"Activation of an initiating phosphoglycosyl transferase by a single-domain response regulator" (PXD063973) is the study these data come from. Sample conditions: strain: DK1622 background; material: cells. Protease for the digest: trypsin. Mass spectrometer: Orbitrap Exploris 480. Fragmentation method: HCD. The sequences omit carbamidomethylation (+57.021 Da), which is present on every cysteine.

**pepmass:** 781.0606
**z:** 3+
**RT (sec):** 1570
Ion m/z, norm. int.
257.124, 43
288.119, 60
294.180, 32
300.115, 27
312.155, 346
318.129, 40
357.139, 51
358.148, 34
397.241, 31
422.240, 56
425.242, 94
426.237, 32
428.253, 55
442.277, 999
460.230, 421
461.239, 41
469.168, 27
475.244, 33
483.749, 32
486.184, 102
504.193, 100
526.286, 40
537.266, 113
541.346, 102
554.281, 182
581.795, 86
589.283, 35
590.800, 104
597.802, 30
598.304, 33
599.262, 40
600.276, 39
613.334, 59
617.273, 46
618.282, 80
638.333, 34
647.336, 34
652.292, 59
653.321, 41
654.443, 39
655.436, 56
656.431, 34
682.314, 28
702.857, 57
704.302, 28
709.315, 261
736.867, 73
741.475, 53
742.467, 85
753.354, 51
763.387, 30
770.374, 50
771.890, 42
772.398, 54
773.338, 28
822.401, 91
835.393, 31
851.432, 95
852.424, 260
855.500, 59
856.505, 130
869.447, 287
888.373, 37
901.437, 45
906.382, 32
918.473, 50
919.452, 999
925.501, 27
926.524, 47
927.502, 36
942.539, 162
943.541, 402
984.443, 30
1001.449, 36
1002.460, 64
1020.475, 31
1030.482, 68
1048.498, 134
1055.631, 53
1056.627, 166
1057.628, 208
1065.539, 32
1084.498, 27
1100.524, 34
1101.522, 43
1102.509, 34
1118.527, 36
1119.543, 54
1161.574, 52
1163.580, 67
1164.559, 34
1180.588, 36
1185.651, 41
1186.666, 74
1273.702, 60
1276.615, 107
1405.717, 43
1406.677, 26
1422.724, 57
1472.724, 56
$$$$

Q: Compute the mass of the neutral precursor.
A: Neutral mass = 3 × (m/z − 1.00728) = 2340.160 Da.

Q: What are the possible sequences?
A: QQGQKEAVPVDLEPLGN[Deamidated]DQFK - 0.99

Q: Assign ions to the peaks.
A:
919.452,y8
460.230,y8++
312.155,PVD internal
869.447,b8
709.315,y6
852.424,b8-NH3
554.281,PVDLE internal
1048.498,y9
537.266,y4
1276.615,y11
590.800,b11++
851.432,b8-H2O
425.242,PVDL internal
822.401,y7
581.795,b11-H2O++
736.867,y13++
1030.482,y9-H2O
1163.580,b11-NH3
652.292,y5
1422.724,b13
702.857,b13-H2O++
1472.724,y13
422.240,y3
428.253,KEAV internal
1161.574,y10
753.354,b7-NH3
770.374,b7
901.437,y8-H2O
257.124,b2
1180.588,b11
638.333,b12-H2O++
647.336,b12++
475.244,b9-NH3++
483.749,b9++
294.180,y2
682.314,b6-NH3